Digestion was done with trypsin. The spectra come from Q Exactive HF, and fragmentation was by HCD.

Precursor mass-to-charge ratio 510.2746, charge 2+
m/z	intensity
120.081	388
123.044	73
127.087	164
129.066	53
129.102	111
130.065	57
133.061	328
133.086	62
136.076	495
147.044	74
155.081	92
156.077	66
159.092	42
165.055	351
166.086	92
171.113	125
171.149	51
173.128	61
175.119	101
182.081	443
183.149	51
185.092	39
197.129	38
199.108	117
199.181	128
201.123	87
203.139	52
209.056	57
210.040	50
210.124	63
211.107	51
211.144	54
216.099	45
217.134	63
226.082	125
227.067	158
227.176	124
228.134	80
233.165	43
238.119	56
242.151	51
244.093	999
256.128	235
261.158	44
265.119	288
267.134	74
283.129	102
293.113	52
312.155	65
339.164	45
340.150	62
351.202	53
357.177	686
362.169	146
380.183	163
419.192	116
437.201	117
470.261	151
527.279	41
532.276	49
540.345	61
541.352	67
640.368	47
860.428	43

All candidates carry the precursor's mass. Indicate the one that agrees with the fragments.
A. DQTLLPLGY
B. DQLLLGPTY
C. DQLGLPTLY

The peptide is DQLLLGPTY (B). How many b and y ions does each candidate match? 2 for A, 8 for B and 4 for C.

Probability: 0.99
Interpreted peaks: b2+ at 244.09, b3+ at 357.18, Imm-Y at 136.08, y1+ at 182.08, y2-H2O+ at 265.12, int. GPT at 256.13, int. GP-CO at 127.09, y3+ at 380.18, b2-NH3+ at 227.07, b4+ at 470.26, y3-H2O+ at 362.17, int. LL-CO at 199.18, b2-H2O+ at 226.08, int. LG at 171.11, int. LL at 227.18, y4+ at 437.20, int. PT at 199.11, y4-H2O+ at 419.19, y2+ at 283.13, int. GP at 155.08, b3-NH3+ at 340.15, int. GPT-H2O at 238.12, int. QL at 242.15, y5-H2O+ at 532.28, b6+ at 640.37, a2+ at 216.10, b3-H2O+ at 339.16